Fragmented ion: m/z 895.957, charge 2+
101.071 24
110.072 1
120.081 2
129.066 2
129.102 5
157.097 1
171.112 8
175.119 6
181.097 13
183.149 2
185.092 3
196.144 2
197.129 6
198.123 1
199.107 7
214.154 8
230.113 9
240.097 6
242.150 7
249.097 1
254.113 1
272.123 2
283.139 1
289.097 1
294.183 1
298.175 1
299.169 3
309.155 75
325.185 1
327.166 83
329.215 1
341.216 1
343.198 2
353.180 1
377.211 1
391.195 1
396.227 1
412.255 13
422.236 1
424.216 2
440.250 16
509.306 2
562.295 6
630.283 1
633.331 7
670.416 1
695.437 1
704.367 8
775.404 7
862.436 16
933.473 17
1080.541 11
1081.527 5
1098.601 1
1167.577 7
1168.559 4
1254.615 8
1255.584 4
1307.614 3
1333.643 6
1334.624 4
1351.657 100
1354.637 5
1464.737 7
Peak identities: 1351.657 [y14] | 327.166 [b3] | 309.155 [b3-H2O] | 101.071 [imm Q] | 933.473 [y10] | 862.436 [y9] | 440.250 [b4] | 412.255 [a4] | 181.097 [b2-H2O] | 1080.541 [y11] | 230.113 [TQ internal] | 214.154 [QL-CO internal] | 1254.615 [y13] | 704.367 [y7] | 171.112 [a2] | 775.404 [y8] | 242.150 [QL internal] | 1167.577 [y12] | 1464.737 [y15] | 199.107 [b2] | 633.331 [y6] | 562.295 [y5] | 175.119 [y1] | 1333.643 [y14-H2O] | 1334.624 [y14-NH3] | 299.169 [a3] | 185.092 [PS internal] | 272.123 [PSS internal] | 343.198 [TQL internal] | 129.066 [AG internal] | 120.081 [imm F] | 422.236 [b4-H2O] | 254.113 [PSS-H2O internal] | 157.097 [PS-CO internal] | 325.185 [TQL-H2O internal] | 377.211 [y3] | 298.175 [LPS internal]
Interpretation: PTQLPSSFASAAAGQTTR
Confidence: near certain, 99%
Intensity explained: 89%
Backbone bonds with an ion: 14 of 17

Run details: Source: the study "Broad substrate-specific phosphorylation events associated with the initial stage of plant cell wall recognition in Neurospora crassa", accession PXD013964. Organism(s): Neurospora crassa. Experimental condition: strain: FGSC 2489; genotype: wild type; medium: Vogel's salts, pre-grown on 2% sucrose; treatment: glucomannodextrins; dose: 2 mM; time: 2 minute. Protein digestion was performed with trypsin. Mass spectrometer: Q Exactive.